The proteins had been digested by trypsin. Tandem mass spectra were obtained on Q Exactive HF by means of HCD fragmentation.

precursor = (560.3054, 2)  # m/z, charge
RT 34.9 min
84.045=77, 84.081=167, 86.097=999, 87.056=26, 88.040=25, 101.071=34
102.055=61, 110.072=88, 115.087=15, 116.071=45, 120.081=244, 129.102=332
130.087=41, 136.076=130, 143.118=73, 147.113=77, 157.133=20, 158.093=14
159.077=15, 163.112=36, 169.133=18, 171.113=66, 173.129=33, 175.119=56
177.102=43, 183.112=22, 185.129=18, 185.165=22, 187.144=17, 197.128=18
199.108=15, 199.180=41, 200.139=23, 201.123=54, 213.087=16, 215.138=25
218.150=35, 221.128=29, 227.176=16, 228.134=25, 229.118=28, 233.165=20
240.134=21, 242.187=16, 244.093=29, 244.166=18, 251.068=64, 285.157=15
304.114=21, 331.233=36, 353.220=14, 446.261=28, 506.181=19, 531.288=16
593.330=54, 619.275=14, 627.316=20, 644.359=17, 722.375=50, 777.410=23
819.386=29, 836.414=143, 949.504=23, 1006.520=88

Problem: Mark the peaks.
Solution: 84.045 E-H2O immonium, 84.081 K-NH3 immonium, 86.097 L/I immonium, 87.056 N immonium, 88.040 D immonium, 102.055 E immonium, 120.081 F immonium, 129.102 y(1)-H2O, 130.087 y(1)-NH3, 143.118 a(2), 147.113 y(1), 157.133 internal LA-CO, 171.113 b(2), 185.129 internal LA, 200.139 y(2)-H2O, 201.123 y(2)-NH3, 218.150 y(2), 228.134 internal IN, 229.118 internal DL, 244.093 internal NE, 285.157 internal GIN, 331.233 y(3), 446.261 y(4), 593.330 y(5), 722.375 y(6), 819.386 y(7)-NH3, 836.414 y(7), 949.504 y(8), 1006.520 y(9)

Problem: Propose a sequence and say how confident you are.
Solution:
  LGINEFDLAK - high

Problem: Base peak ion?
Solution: The peak at m/z 86.097 belongs to L/I immonium, i.e. the immonium ion of leucine or isoleucine.

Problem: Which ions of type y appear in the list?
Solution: y1, y2, y3, y4, y5, y6, y7, y8 and y9.